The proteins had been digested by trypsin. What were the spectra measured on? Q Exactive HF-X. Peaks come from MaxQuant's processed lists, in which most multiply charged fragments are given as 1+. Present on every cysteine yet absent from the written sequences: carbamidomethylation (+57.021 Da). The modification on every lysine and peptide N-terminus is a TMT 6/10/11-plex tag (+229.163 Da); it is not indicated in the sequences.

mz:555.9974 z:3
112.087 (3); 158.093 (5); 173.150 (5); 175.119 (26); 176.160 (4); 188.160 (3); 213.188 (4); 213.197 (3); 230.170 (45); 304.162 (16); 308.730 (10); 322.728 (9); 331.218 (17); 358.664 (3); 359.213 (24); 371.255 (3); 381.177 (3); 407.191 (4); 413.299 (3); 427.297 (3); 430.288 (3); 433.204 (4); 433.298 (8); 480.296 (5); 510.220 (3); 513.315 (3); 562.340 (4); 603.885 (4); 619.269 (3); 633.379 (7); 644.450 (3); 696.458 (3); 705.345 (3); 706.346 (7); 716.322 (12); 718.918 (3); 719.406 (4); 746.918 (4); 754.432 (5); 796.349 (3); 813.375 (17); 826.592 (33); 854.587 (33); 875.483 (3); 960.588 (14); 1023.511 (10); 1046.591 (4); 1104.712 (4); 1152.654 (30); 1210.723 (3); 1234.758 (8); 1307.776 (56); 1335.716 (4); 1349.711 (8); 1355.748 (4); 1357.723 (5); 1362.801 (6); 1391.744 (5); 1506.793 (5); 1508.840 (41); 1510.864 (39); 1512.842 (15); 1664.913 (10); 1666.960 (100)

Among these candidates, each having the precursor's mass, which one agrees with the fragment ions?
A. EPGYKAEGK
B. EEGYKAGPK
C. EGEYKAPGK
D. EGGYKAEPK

It's A: EPGYKAEGK. b and y ion matches: 6 for A, 2 for B, 3 for C and 2 for D.

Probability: 98%
What each peak is: 230.170 intact tag | 331.218 a1 | 359.213 b1 | 433.298 y2 | 562.340 y3 | 633.379 y4 | 1210.723 y7 | 1307.776 y8